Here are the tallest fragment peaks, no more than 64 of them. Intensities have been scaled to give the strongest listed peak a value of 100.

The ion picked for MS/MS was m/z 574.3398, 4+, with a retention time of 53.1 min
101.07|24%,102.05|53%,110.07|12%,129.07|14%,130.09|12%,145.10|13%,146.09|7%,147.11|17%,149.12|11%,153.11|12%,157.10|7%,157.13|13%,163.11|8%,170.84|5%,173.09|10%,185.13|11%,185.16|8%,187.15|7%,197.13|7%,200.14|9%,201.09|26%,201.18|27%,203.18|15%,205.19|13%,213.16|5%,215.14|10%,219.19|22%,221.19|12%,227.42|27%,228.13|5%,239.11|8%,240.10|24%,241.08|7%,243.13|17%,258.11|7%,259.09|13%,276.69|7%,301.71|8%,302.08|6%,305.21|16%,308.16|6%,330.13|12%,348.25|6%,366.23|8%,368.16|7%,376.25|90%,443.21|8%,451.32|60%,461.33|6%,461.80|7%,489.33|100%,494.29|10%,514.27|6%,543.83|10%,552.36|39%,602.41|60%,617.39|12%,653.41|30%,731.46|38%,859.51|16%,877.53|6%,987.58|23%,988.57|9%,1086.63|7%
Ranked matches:
1) [iTRAQ8plex]-AILEQQVLAEELTTK[iTRAQ8plex]: near certain
PTMs: an iTRAQ 8-plex tag on the N-terminus and an iTRAQ 8-plex tag on K15
Elemental formula: C88[13C]14H176N24[15N]2O32
Share of listed intensity explained: 65%
Species: Capra hircus
Neutral mass: 2293.330 Da
Peaks accounted for: 101.07: immonium Q; 102.05: immonium E; 157.13: internal LA-CO; 173.09: internal AE-CO; 185.13: internal LA; 187.15: internal LT-CO; 197.13: internal LT-H2O; 200.14: internal QV-CO; 201.09: internal AE; 215.14: internal LT; 228.13: internal QV; 241.08: internal EE-H2O; 243.13: internal LE; 259.09: internal EE; 276.69: y2++; 305.21: cleaved tag; 348.25: a1; 376.25: b1; 443.21: internal LAEE; 451.32: y1; 461.33: a2; 489.33: b2; 552.36: y2; 602.41: b3; 653.41: y3; 731.46: b4; 859.51: b5; 877.53: y5-H2O; 987.58: b6; 1086.63: b7

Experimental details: Material from Capra hircus was analysed. Experimental condition: strain: Anhui white goat; material: ovary; itraq mix: prepubertal and pubertal ovaries. Protein digestion was performed with trypsin. The mass spectrometer used for acquisition was Q Exactive HF.